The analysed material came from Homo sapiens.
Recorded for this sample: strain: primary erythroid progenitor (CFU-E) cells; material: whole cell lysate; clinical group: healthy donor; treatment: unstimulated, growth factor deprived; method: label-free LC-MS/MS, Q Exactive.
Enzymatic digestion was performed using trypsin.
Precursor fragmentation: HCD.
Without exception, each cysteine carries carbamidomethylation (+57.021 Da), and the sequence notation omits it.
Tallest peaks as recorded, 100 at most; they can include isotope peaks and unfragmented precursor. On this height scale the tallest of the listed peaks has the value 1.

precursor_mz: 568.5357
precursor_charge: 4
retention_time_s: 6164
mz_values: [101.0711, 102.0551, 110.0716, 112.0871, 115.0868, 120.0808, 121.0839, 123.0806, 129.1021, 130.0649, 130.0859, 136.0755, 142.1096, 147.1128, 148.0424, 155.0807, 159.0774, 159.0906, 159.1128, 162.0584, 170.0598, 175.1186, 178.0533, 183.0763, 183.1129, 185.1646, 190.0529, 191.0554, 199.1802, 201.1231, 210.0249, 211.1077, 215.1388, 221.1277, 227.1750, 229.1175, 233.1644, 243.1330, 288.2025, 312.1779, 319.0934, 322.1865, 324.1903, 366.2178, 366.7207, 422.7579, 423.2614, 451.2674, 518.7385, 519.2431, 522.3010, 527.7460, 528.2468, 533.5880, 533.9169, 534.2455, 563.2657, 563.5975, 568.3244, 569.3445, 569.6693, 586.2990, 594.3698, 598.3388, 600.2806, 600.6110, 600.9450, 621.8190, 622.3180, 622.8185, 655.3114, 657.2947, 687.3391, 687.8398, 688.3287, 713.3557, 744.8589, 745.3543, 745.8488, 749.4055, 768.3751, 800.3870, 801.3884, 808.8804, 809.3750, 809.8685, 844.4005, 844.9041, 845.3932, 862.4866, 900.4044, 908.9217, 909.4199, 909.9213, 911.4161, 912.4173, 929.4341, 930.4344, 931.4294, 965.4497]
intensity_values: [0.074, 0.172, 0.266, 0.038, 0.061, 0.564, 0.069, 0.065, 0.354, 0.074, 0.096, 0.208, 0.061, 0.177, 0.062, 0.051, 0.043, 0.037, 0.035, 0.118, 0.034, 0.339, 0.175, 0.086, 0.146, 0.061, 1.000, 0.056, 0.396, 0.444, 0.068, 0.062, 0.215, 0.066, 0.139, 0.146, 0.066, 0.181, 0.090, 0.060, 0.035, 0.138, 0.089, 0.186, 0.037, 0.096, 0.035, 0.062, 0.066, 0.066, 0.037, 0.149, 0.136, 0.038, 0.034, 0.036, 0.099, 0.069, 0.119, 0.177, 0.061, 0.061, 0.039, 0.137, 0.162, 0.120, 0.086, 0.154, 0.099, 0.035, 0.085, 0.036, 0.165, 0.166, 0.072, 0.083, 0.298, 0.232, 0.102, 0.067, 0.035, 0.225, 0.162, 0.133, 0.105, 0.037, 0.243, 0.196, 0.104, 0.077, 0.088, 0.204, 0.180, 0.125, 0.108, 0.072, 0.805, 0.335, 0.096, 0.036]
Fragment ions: [(101.0711, "immonium Q"), (102.0551, "a1"), (110.0716, "immonium H"), (112.0871, "immonium R-NH3"), (120.0808, "immonium F"), (121.0839, "immonium F 13C"), (175.1186, "y1"), (201.1231, "a2"), (211.1077, "b2-H2O"), (229.1175, "b2"), (322.1865, "y2"), (324.1903, "b3-H2O"), (563.2657, "y14^3+"), (563.5975, "y14^3+ 13C"), (586.2990, "y9^2+"), (621.8190, "y10^2+"), (622.3180, "y10^2+ 13C"), (622.8185, "y10^2+ 13C2"), (687.3391, "y11^2+"), (687.8398, "y11^2+ 13C"), (744.8589, "y12^2+"), (745.3543, "y12^2+ 13C"), (808.8804, "y13^2+"), (809.3750, "y13^2+ 13C"), (844.4005, "y14^2+"), (844.9041, "y14^2+ 13C"), (900.4044, "y15-NH3^2+"), (908.9217, "y15^2+"), (909.4199, "y15^2+ 13C"), (909.9213, "y15^2+ 13C2")]
Best candidate: EVLLEAQDMAVRDHNVEFR
Probability correct: 99%
Molecular formula: C97H155N29O32S; Theoretical neutral mass: 2270.1114 Da; Error: +1.0 ppm; Protein match: Large ribosomal subunit protein uL22m (MRPL22, Q9NWU5); Residues: 113-131; Precursor neutral mass: 2270.114 Da; Order taken from the database: E1-V2, V11-E17